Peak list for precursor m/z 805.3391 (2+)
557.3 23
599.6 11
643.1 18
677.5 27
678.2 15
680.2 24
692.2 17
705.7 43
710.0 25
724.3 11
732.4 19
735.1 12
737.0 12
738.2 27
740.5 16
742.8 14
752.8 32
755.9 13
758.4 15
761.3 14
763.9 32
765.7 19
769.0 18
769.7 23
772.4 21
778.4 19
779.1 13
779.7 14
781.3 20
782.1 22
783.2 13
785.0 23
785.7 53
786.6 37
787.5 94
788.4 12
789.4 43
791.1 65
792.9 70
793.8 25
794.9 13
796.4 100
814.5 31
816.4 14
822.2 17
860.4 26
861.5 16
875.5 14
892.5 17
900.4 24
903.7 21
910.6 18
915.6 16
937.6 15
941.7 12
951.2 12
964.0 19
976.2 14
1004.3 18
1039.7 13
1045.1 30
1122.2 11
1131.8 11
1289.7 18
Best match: EAYDTESHGETSQR (90%)
Formula: C64H96N20O29 | Mass error: -1.0 ppm | Bond coverage: 4 of 13 | Neutral mass: 1608.664 Da
Marked peaks:
  705.7 y12++
  814.5 y7+
  677.5 y6+
  778.4 b7-H2O+
  1131.8 y10+

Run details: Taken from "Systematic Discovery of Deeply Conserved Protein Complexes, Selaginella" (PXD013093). The sample was prepared from Selaginella moellendorffii. Conditions of this sample: run type: fraction series; material: green tissue; extract: native protein extract, size exclusion chromatography; fraction: SEC fraction 12. Digestion was done with trypsin. Instrument: Orbitrap Fusion Lumos. Fragment tolerance: 0.5 m/z.